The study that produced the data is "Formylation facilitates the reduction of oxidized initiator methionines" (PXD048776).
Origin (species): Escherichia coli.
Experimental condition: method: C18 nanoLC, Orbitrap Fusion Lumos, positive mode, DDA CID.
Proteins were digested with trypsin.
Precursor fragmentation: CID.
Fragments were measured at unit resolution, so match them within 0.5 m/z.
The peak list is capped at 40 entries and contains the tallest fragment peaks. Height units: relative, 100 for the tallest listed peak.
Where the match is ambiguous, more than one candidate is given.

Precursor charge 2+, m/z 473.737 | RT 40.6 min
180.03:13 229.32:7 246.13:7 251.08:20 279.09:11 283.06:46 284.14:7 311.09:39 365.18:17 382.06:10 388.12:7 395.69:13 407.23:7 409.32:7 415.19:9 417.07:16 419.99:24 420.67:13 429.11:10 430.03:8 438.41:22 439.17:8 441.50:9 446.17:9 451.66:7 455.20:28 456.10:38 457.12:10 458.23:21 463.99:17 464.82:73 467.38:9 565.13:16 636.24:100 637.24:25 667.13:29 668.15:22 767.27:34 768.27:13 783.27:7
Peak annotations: 407.23 is y3, 565.13 is y5, 636.24 is y6, 783.27 is y7, 311.09 is b2, 382.06 is b3, 283.06 is a2, 464.82 is precursor-H2O++
Ranking:
- YFASAPYK 0.95
Molecular formula: C47H63N9O12 | Theoretical neutral mass: 945.4596 Da | Intensity explained: 38% | Backbone bonds with an ion: 4 of 7 | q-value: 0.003 | From protein: Peptidoglycan D,D-transpeptidase MrdA (mrdA, P0AD67) | Position in protein: 533-540 | Species: Escherichia coli | Measured neutral mass: 945.459 Da